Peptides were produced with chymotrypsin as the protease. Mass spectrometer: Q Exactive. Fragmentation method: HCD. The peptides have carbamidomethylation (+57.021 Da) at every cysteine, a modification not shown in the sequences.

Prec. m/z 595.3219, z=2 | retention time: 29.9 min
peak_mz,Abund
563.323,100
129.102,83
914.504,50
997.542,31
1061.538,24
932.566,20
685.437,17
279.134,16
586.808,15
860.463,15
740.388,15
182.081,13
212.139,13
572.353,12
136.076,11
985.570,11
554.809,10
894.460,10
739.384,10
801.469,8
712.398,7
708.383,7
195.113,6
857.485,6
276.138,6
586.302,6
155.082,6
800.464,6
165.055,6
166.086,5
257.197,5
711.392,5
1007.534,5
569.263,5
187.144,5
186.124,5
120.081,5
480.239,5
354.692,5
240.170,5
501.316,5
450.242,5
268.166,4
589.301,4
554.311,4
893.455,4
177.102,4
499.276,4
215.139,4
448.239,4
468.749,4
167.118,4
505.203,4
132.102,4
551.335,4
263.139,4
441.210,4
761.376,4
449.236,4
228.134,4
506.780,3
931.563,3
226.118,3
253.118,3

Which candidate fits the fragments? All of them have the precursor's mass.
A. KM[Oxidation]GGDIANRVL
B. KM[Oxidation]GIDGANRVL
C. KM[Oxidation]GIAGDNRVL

Option A, KM[Oxidation]GGDIANRVL. b and y ions that find a matching peak: 11 for A, 8 for B and 7 for C.

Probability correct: 99%
Interpreted peaks: 132.102 (y1); 212.139 (b2-CH4SO); 276.138 (b2); 441.210 (b5-CH4SO); 480.239 (b9++); 501.316 (y4); 505.203 (b5); 563.323 (p-CH4SO++); 572.353 (y5); 586.808 (p-NH3++); 685.437 (y6); 800.464 (y7); 857.485 (y8); 914.504 (y9); 997.542 (y10-CH4SO); 1061.538 (y10)